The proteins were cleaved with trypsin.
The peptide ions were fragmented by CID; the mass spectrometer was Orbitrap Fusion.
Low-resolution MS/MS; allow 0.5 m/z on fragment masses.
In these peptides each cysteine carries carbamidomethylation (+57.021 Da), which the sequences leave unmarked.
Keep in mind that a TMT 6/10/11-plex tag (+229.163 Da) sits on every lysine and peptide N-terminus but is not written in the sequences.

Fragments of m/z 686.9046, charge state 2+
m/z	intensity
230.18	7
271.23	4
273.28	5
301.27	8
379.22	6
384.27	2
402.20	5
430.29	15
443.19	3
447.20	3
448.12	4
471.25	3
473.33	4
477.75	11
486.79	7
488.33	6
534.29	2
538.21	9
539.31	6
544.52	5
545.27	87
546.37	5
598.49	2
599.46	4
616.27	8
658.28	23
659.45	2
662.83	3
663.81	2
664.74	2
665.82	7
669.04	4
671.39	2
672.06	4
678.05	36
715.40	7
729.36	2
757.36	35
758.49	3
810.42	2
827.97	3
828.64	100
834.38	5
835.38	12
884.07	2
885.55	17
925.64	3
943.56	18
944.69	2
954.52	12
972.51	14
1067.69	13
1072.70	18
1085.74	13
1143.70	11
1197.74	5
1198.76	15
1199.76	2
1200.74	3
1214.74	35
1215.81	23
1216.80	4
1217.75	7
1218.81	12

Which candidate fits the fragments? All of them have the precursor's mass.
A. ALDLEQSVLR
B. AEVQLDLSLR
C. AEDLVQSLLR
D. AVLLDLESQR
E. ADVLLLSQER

Answer: C
Matched b and y ions: 4 for A, 8 for B, 15 for C, 5 for D and 3 for E.

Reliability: almost certain
Ions assigned: 488.33 y4, 616.27 y5, 715.40 y6, 828.64 y7, 943.56 y8, 1072.70 y9, 301.27 b1, 430.29 b2, 545.27 b3, 658.28 b4, 757.36 b5, 885.55 b6, 972.51 b7, 1085.74 b8, 1198.76 b9, 271.23 y2-NH3, 384.27 y3-NH3, 471.25 y4-NH3, 598.49 y5-H2O, 599.46 y5-NH3, 810.42 y7-H2O, 925.64 y8-H2O, 954.52 b7-H2O, 1067.69 b8-H2O, 273.28 a1, 402.20 a2, 678.05 parent-H2O++, 546.37 b3 iso1, 659.45 b4 iso1, 758.49 b5 iso1, 944.69 y8 iso1, 1199.76 b9 iso1